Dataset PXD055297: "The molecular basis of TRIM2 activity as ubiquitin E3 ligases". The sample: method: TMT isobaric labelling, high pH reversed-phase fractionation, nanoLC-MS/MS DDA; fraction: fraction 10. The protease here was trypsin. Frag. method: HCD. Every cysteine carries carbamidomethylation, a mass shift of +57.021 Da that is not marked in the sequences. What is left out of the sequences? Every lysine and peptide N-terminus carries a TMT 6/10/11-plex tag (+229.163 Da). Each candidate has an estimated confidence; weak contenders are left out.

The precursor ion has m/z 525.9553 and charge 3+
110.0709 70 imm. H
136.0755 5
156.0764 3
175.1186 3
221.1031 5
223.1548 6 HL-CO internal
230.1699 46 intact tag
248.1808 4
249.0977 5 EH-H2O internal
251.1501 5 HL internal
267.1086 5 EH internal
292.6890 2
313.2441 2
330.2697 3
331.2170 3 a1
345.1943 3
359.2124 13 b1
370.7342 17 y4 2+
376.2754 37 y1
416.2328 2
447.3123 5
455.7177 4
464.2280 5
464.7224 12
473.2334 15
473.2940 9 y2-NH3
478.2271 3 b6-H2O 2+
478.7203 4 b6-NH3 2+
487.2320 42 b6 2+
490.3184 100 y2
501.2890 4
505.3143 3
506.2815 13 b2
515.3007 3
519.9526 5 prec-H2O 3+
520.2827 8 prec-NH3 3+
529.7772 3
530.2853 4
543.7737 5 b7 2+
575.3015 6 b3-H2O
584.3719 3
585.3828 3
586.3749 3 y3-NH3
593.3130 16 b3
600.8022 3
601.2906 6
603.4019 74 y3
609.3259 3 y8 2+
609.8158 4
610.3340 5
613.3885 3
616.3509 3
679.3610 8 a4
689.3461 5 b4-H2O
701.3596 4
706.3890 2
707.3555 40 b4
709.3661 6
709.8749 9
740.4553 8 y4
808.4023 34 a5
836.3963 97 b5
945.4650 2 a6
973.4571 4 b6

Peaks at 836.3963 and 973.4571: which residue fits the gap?
A residue mass of 137.0589, that of histidine (H), matches the observed gap of 137.0608.

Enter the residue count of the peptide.
The peptide is 9 residues long.

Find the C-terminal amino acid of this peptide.
K (lysine).

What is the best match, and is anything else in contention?
EFSNEHLNK (high, 99%)

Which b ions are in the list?
b1, b2, b3, b4, b5, b6 and b7.

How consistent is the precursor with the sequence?
Calculation gives m/z 525.9559, hence an error of -1.1 ppm.